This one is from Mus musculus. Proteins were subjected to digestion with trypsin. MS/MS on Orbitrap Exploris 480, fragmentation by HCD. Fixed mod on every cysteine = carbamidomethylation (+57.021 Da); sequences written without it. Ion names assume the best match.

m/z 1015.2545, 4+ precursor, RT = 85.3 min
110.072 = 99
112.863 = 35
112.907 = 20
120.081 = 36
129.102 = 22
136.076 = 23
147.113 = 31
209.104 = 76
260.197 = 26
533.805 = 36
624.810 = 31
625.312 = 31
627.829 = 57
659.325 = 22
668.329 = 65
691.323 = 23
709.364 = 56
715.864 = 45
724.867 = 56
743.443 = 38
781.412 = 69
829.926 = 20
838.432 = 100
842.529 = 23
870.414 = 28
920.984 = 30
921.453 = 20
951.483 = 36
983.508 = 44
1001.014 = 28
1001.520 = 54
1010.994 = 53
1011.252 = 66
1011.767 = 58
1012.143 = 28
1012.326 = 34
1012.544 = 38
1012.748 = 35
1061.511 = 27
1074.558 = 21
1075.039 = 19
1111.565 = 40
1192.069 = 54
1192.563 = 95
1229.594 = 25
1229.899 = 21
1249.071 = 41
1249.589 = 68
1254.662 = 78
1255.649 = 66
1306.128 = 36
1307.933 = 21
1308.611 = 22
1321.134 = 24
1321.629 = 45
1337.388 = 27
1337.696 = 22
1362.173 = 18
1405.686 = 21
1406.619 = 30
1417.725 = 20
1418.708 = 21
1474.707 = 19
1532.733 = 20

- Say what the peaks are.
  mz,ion
147.113,y1 +K
260.197,y2 +L
1254.662,y11
627.829,y11^2
1417.725,y12 +Y
709.364,y12^2
1532.733,y13 +D
1192.069,y20^2
1249.071,y21^2 +N
1362.173,y23^2 +LI
1405.686,y24^2 +S
209.104,b2 +HA
870.414,b8
983.508,b9 +I
1111.565,b10 +Q
624.810,b11^2 +H
668.329,b12^2 +S
724.867,b13^2 +L
781.412,b14^2 +I
838.432,b15^2 +N
951.483,b17^2 +PE
1001.014,b18^2 +V
1074.558,b19^2 +F
1321.134,b23^2
129.102,y1-H2O
659.325,b12-H2O^2
715.864,b13-H2O^2
829.926,b15-NH3^2
1010.994,p-NH3^4
110.072,imm(H)
120.081,imm(F)
136.076,imm(Y)
625.312,b11^2 isotope
1001.520,b18^2 isotope
1011.252,p-NH3^4 isotope
1192.563,y20^2 isotope
1321.629,b23^2 isotope

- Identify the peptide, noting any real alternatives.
  HAEGQLSFIQHSLINPEVFCFADYPCHTVATDILK
Match confidence: 0.90

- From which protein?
  CCR4-NOT transcription complex subunit 1 (Cnot1, Q6ZQ08), residues 401 to 435.

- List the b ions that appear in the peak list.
  b2, b8, b9, b10, b11, b12, b13, b14, b15, b17, b18, b19 and b23.